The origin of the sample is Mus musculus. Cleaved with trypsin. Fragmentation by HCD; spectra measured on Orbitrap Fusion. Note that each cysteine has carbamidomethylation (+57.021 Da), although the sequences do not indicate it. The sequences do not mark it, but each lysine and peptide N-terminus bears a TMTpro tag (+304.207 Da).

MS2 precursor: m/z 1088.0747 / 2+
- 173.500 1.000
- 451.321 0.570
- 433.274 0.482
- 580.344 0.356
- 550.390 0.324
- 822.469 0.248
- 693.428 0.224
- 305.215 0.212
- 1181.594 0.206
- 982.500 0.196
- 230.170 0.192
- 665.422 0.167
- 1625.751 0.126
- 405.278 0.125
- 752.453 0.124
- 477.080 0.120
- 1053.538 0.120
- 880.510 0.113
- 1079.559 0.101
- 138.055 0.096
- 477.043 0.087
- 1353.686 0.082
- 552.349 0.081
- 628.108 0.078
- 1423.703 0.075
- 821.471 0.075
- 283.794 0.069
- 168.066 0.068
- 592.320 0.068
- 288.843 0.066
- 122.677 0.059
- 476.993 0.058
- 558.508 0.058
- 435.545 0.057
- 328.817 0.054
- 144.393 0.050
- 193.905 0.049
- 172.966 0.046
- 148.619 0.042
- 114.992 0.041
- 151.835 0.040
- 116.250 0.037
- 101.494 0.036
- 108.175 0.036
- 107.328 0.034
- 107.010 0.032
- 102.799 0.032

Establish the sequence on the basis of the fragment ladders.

For precursor m/z 1088.0747 and charge 2+: neutral mass 2174.135 Da.

y ions, from the C-terminus, starting at water plus a proton (19.018):
y1 451.321: +432.303 = K(+304.21)
y2 550.390: +99.069 = V
y3 665.422: +115.032 = D
y4 752.453: +87.031 = S
y5 880.510: +128.057 = Q
y ion 1353.686: +473.176 = a stretch that the mass alone does not identify
Mass difference, last y ion to MH+: 821.46 = a stretch that the mass alone does not identify

The b series is read from the N-terminus and starts from a proton (1.007):
b1 433.274: +432.267 = Q with the terminal +304.21
b2 580.344: +147.070 = F
b3 693.428: +113.084 = L/I
b4 822.469: +129.041 = E
b5 982.500: +160.031 = C(+57.02)
b6 1053.538: +71.038 = A
b7 1181.594: +128.056 = Q
b9 1423.703: +242.109 = a gap that may be E + L/I, or N + Q (this step gives no order)
b11 1625.751: +202.048 = a gap that may be D + S (this step gives no order)
How far from the last b ion to MH+ minus water? 531.38 = a gap that may be K(+304.21) + V (this step gives no order)

Across the two ladders, b 1181.594 to the complement of y 880.510: 114.05 = N

It matches QFLECAQNQSDVK, which is 2174.129 Da by calculation. The steps do not tell L from I, so the letters chosen there are not shown by the ladders.

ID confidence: 99%
Peak labels:
451.321 → y1
433.274 → b1
580.344 → b2
550.390 → y2
822.469 → b4
693.428 → b3
305.215 → intact tag
1181.594 → b7
982.500 → b5
665.422 → y3
1625.751 → b11
405.278 → a1
752.453 → y4
1053.538 → b6
880.510 → y5
1079.559 → prec-NH3++
1353.686 → y9
552.349 → a2
1423.703 → b9